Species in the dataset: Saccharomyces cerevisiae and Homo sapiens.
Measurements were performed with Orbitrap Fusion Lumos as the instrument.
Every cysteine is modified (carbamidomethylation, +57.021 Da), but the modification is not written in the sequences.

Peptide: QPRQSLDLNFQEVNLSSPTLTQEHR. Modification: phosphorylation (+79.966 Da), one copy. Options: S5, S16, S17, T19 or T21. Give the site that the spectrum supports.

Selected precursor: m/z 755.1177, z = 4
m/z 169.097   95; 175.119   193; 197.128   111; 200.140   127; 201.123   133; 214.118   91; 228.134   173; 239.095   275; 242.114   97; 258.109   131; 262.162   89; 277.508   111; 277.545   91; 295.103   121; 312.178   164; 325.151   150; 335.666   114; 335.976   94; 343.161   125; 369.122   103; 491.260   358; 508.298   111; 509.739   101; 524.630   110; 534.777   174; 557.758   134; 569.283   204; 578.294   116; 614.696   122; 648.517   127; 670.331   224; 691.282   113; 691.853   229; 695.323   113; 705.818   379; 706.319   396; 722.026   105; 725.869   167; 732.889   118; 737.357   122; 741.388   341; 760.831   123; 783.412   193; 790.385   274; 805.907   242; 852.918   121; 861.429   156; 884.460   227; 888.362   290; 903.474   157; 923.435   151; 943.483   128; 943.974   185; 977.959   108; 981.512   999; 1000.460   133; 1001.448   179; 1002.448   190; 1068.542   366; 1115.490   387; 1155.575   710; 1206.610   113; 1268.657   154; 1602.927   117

Assigned site S5: QPRQS(ph)LDLNFQEVNLSSPTLTQEHR. Putting the modification on S5 matches y13++ at 741.388, y14++ at 805.907 and y10 at 1155.575; putting it on S16 does not. With the modification on S5 there is a fit to y13++ at 741.388, y9 at 1068.542 and y10 at 1155.575; with it on S17 there is not. S5 fits y8 at 981.512, y9 at 1068.542 and y10 at 1155.575; the alternative, T19, fails to.

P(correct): 0.99
Assigned peaks: y8 981.51, y10 1155.58, b9-NH3 1115.49, y9 1068.54, y8++ 491.26, y13++ 741.39, b7-NH3 888.36, y14++ 805.91, y12++ 691.85, y7 884.46, y5 670.33, y4 569.28, y1 175.12, y6 783.41, b8-NH3 isotope 1002.45, y16++ isotope 943.97, b8-NH3 1001.45, y9++ 534.78, int. LN 228.13, y2 312.18, y15-NH3++ 861.43, y11 1268.66, b15-NH3++ 923.44, b9-H2O++ 557.76, int. LS 201.12, int. QE 258.11, y16++ 943.48, int. LN-CO 200.14, int. DLN 343.16, y10++ 578.29, y5++ 335.67, b11-H2O++ 695.32, b8++ 509.74, int. VN 214.12